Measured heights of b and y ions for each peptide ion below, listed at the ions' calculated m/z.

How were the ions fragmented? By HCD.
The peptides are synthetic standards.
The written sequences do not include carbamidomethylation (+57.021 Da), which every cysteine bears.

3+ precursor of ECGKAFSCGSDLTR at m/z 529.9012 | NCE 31
m/z 175.119 (I=11) <y1>
m/z 195.129 (I=1) <y3^2+>
m/z 252.642 (I=1) <y4^2+>
m/z 276.167 (I=16) <y2>
m/z 290.081 (I=6) <b2>
m/z 296.158 (I=3) <y5^2+>
m/z 347.102 (I=1) <b3>
m/z 347.155 (I=1) <b6^2+>
m/z 389.251 (I=38) <y3>
m/z 390.671 (I=1) <b7^2+>
m/z 404.685 (I=15) <y7^2+>
m/z 448.201 (I=3) <y8^2+>
m/z 470.686 (I=1) <b8^2+>
m/z 499.197 (I=1) <b9^2+>
m/z 504.278 (I=41) <y4>
m/z 521.735 (I=1) <y9^2+>
m/z 546.234 (I=1) <b5>
m/z 557.253 (I=1) <y10^2+>
m/z 591.310 (I=35) <y5>
m/z 621.301 (I=4) <y11^2+>
m/z 648.331 (I=100) <y6>
m/z 649.812 (I=31) <y12^2+>
m/z 693.302 (I=2) <b6>
m/z 729.827 (I=8) <y13^2+>
m/z 780.334 (I=2) <b7>
m/z 808.362 (I=21) <y7>
m/z 895.394 (I=14) <y8>
m/z 997.387 (I=1) <b9>
m/z 1042.462 (I=5) <y9>
m/z 1113.499 (I=6) <y10>
m/z 1199.446 (I=1) <b11>

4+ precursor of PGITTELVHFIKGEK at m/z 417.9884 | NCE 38
m/z 147.113 (I=42) <y1>
m/z 155.081 (I=100) <b2>
m/z 268.166 (I=49) <b3>
m/z 333.177 (I=57) <y3>
m/z 369.213 (I=21) <b4>
m/z 429.745 (I=86) <y7^2+>
m/z 434.247 (I=13) <y11^3+>
m/z 461.272 (I=40) <y4>
m/z 479.279 (I=9) <y8^2+>
m/z 574.356 (I=41) <y5>
m/z 712.388 (I=11) <b7>
m/z 721.424 (I=68) <y6>
m/z 858.483 (I=32) <y7>

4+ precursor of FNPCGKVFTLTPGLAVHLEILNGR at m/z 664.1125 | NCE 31
m/z 175.119 (I=4) <y1>
m/z 262.119 (I=33) <b2>
m/z 459.267 (I=5) <y4>
m/z 463.605 (I=23) <y13^3+>
m/z 476.272 (I=13) <y8^2+>
m/z 561.325 (I=5) <y10^2+>
m/z 572.352 (I=7) <y5>
m/z 646.378 (I=16) <y12^2+>
m/z 694.904 (I=100) <y13^2+>
m/z 701.394 (I=20) <y6>
m/z 745.428 (I=30) <y14^2+>
m/z 765.760 (I=5) <y21^3+>
m/z 798.110 (I=22) <y22^3+>
m/z 814.478 (I=25) <y7>
m/z 852.494 (I=6) <y16^2+>
m/z 926.028 (I=7) <y17^2+>
m/z 951.537 (I=35) <y8>
m/z 1050.605 (I=7) <y9>
m/z 1121.643 (I=7) <y10>
m/z 1388.801 (I=15) <y13>

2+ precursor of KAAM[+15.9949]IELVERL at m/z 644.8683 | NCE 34
m/z 132.102 (I=7) <y1>
m/z 200.139 (I=36) <b2>
m/z 266.152 (I=1) <b5^2+>
m/z 271.176 (I=42) <b3>
m/z 288.203 (I=38) <y2>
m/z 387.215 (I=1) <b7^2+>
m/z 417.246 (I=21) <y3>
m/z 418.212 (I=7) <b4>
m/z 501.270 (I=1) <b9^2+>
m/z 509.784 (I=4) <y8^2+>
m/z 516.314 (I=40) <y4>
m/z 531.296 (I=9) <b5>
m/z 545.302 (I=1) <y9^2+>
m/z 579.321 (I=17) <b10^2+>
m/z 629.398 (I=59) <y5>
m/z 660.339 (I=8) <b6>
m/z 758.441 (I=100) <y6>
m/z 773.423 (I=7) <b7>
m/z 871.525 (I=73) <y7>
m/z 1001.534 (I=4) <b9>
m/z 1018.560 (I=16) <y8>
m/z 1089.597 (I=30) <y9>
m/z 1160.634 (I=31) <y10>

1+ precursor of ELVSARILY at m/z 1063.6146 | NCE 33
m/z 243.134 (I=35) <b2>
m/z 342.202 (I=28) <b3>
m/z 429.234 (I=13) <b4>
m/z 500.271 (I=10) <b5>
m/z 564.350 (I=13) <y4>
m/z 635.388 (I=14) <y5>
m/z 656.373 (I=100) <b6>
m/z 722.420 (I=13) <y6>
m/z 769.457 (I=30) <b7>
m/z 821.488 (I=5) <y7>
m/z 882.541 (I=72) <b8>
m/z 934.572 (I=66) <y8>

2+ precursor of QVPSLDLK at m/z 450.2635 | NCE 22
m/z 147.113 (I=1) <y1>
m/z 228.134 (I=24) <b2>
m/z 260.197 (I=17) <y2>
m/z 336.700 (I=70) <y6^2+>
m/z 375.224 (I=3) <y3>
m/z 386.234 (I=1) <y7^2+>
m/z 488.308 (I=1) <y4>
m/z 575.340 (I=5) <y5>
m/z 640.330 (I=1) <b6>
m/z 672.393 (I=100) <y6>
m/z 753.414 (I=1) <b7>
m/z 771.461 (I=1) <y7>

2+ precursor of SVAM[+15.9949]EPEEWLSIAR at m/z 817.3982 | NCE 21
m/z 175.119 (I=13) <y1>
m/z 187.108 (I=12) <b2>
m/z 246.156 (I=55) <y2>
m/z 258.145 (I=14) <b3>
m/z 405.180 (I=15) <b4>
m/z 446.272 (I=21) <y4>
m/z 534.223 (I=45) <b5>
m/z 615.312 (I=26) <y10^2+>
m/z 688.829 (I=19) <y11^2+>
m/z 724.348 (I=66) <y12^2+>
m/z 745.436 (I=10) <y6>
m/z 1100.573 (I=100) <y9>
m/z 1188.524 (I=13) <b10>
m/z 1388.640 (I=23) <b12>

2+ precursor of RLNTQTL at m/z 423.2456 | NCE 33
m/z 132.102 (I=91) <y1>
m/z 233.150 (I=71) <y2>
m/z 243.145 (I=12) <b4^2+>
m/z 270.192 (I=39) <b2>
m/z 357.698 (I=2) <b6^2+>
m/z 361.208 (I=2) <y3>
m/z 384.235 (I=96) <b3>
m/z 485.283 (I=96) <b4>
m/z 613.342 (I=100) <b5>
m/z 714.389 (I=15) <b6>

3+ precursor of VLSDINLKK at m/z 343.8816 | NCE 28
m/z 147.113 (I=30) <y1>
m/z 213.160 (I=26) <b2>
m/z 275.208 (I=41) <y2>
m/z 300.192 (I=2) <b3>
m/z 308.213 (I=24) <y5^2+>
m/z 365.727 (I=19) <y6^2+>
m/z 388.292 (I=29) <y3>
m/z 409.243 (I=71) <y7^2+>
m/z 415.219 (I=3) <b4>
m/z 465.785 (I=16) <y8^2+>
m/z 502.335 (I=77) <y4>
m/z 615.419 (I=80) <y5>
m/z 730.446 (I=69) <y6>
m/z 817.478 (I=100) <y7>

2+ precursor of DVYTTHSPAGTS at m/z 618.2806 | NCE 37
m/z 106.050 (I=83) <y1>
m/z 207.098 (I=60) <y2>
m/z 215.103 (I=100) <b2>
m/z 378.166 (I=25) <b3>
m/z 432.209 (I=67) <y5>
m/z 479.214 (I=12) <b4>
m/z 519.241 (I=33) <y6>
m/z 656.300 (I=19) <y7>
m/z 717.320 (I=32) <b6>
m/z 757.348 (I=16) <y8>
m/z 804.352 (I=88) <b7>
m/z 858.395 (I=28) <y9>
m/z 901.405 (I=12) <b8>
m/z 972.442 (I=23) <b9>
m/z 1021.458 (I=23) <y10>
m/z 1029.464 (I=30) <b10>

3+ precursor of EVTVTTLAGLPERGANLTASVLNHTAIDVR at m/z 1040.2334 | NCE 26
m/z 175.119 (I=6) <y1>
m/z 229.118 (I=6) <b2>
m/z 274.187 (I=100) <y2>
m/z 330.166 (I=19) <b3>
m/z 429.234 (I=5) <b4>
m/z 463.246 (I=5) <y8^2+>
m/z 519.788 (I=8) <y9^2+>
m/z 530.282 (I=5) <b5>
m/z 569.322 (I=5) <y10^2+>
m/z 631.330 (I=4) <b6>
m/z 674.383 (I=15) <y6>
m/z 698.881 (I=6) <y13^2+>
m/z 744.414 (I=7) <b7>
m/z 805.431 (I=6) <b16^2+>
m/z 811.442 (I=11) <y7>
m/z 812.444 (I=6) <y15^2+>
m/z 815.451 (I=6) <b8>
m/z 925.485 (I=19) <y8>
m/z 985.556 (I=6) <b10>
m/z 1038.569 (I=23) <y9>
m/z 1067.572 (I=30) <y20^2+>
m/z 1124.114 (I=8) <y21^2+>
m/z 1152.625 (I=56) <y22^2+>
m/z 1188.143 (I=42) <y23^2+>
m/z 1224.670 (I=7) <y11>
m/z 1244.685 (I=25) <y24^2+>
m/z 1273.682 (I=6) <b25^2+>
m/z 1295.209 (I=16) <y25^2+>
m/z 1295.707 (I=37) <y12>
m/z 1309.201 (I=6) <b26^2+>
m/z 1345.733 (I=29) <y26^2+>
m/z 1395.267 (I=7) <y27^2+>
m/z 1423.256 (I=43) <b28^2+>
m/z 1424.774 (I=13) <b14>
m/z 1445.791 (I=7) <y28^2+>

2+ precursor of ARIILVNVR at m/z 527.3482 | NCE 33
m/z 175.119 (I=100) <y1>
m/z 228.146 (I=11) <b2>
m/z 567.398 (I=10) <b5>
m/z 600.383 (I=24) <y5>
m/z 666.466 (I=10) <b6>
m/z 713.467 (I=18) <y6>
m/z 780.509 (I=31) <b7>
m/z 826.551 (I=29) <y7>

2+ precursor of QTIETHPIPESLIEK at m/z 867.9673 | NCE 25
m/z 147.113 (I=18) <y1>
m/z 276.155 (I=19) <y2>
m/z 472.240 (I=12) <b4>
m/z 581.827 (I=11) <y10^2+>
m/z 710.347 (I=38) <b6>
m/z 753.414 (I=28) <y13^2+>
m/z 794.914 (I=10) <b14^2+>
m/z 815.451 (I=34) <y7>
m/z 920.484 (I=20) <b8>
m/z 1025.588 (I=100) <y9>
m/z 1162.647 (I=25) <y10>
m/z 1263.694 (I=20) <y11>
m/z 1346.695 (I=12) <b12>
m/z 1392.737 (I=16) <y12>

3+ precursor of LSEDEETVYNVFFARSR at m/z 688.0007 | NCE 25
m/z 201.123 (I=22) <b2>
m/z 330.166 (I=3) <b3>
m/z 392.217 (I=1) <y6^2+>
m/z 445.193 (I=6) <b4>
m/z 498.772 (I=3) <y8^2+>
m/z 574.235 (I=3) <b5>
m/z 580.304 (I=18) <y9^2+>
m/z 629.838 (I=12) <y10^2+>
m/z 680.362 (I=34) <y11^2+>
m/z 703.278 (I=2) <b6>
m/z 744.883 (I=34) <y12^2+>
m/z 809.405 (I=29) <y13^2+>
m/z 866.918 (I=65) <y14^2+>
m/z 931.439 (I=100) <y15^2+>
m/z 974.955 (I=96) <y16^2+>